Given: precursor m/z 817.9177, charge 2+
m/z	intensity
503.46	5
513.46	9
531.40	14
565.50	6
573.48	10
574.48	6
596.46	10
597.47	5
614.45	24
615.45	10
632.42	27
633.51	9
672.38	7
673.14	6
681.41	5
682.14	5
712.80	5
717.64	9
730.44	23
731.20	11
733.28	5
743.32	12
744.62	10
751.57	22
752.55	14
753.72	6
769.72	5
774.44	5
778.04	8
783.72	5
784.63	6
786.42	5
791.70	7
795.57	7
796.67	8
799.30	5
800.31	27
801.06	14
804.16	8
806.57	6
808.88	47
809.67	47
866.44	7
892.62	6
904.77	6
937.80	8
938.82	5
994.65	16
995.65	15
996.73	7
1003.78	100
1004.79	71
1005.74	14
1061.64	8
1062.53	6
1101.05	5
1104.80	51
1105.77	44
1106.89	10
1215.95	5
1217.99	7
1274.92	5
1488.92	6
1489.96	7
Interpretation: ASDSGLTPEQELFIK
Confidence in the match: 75%
Alternatives: nothing close
Measured neutral mass: 1633.821 Da
Peak annotations:
503.46	5	unassigned
513.46	9	b6-H2O
531.40	14	b6
565.50	6	unassigned
573.48	10	unassigned
574.48	6	unassigned
596.46	10	unassigned
597.47	5	unassigned
614.45	24	b7-H2O
615.45	10	b7-H2O iso1
632.42	27	b7
633.51	9	b7 iso1
672.38	7	unassigned
673.14	6	unassigned
681.41	5	unassigned
682.14	5	unassigned
712.80	5	unassigned
717.64	9	unassigned
730.44	23	unassigned
731.20	11	unassigned
733.28	5	unassigned
743.32	12	unassigned
744.62	10	unassigned
751.57	22	unassigned
752.55	14	unassigned
753.72	6	unassigned
769.72	5	unassigned
774.44	5	unassigned
778.04	8	unassigned
783.72	5	unassigned
784.63	6	unassigned
786.42	5	unassigned
791.70	7	unassigned
795.57	7	unassigned
796.67	8	unassigned
799.30	5	unassigned
800.31	27	unassigned
801.06	14	unassigned
804.16	8	unassigned
806.57	6	unassigned
808.88	47	precursor-H2O++
809.67	47	unassigned
866.44	7	unassigned
892.62	6	unassigned
904.77	6	unassigned
937.80	8	unassigned
938.82	5	unassigned
994.65	16	unassigned
995.65	15	unassigned
996.73	7	unassigned
1003.78	100	y8
1004.79	71	y8 iso1
1005.74	14	unassigned
1061.64	8	unassigned
1062.53	6	unassigned
1101.05	5	unassigned
1104.80	51	y9
1105.77	44	y9 iso1
1106.89	10	unassigned
1215.95	5	unassigned
1217.99	7	y10
1274.92	5	y11
1488.92	6	b14
1489.96	7	b14 iso1

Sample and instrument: Taxon: Selaginella moellendorffii. Recorded for this sample: run type: fraction series; material: green tissue; extract: native protein extract, size exclusion chromatography; fraction: SEC fraction 05. Protein digestion was performed with trypsin. Instrument of acquisition: Orbitrap Fusion Lumos. The fragment scans are low resolution (about ±0.5 m/z).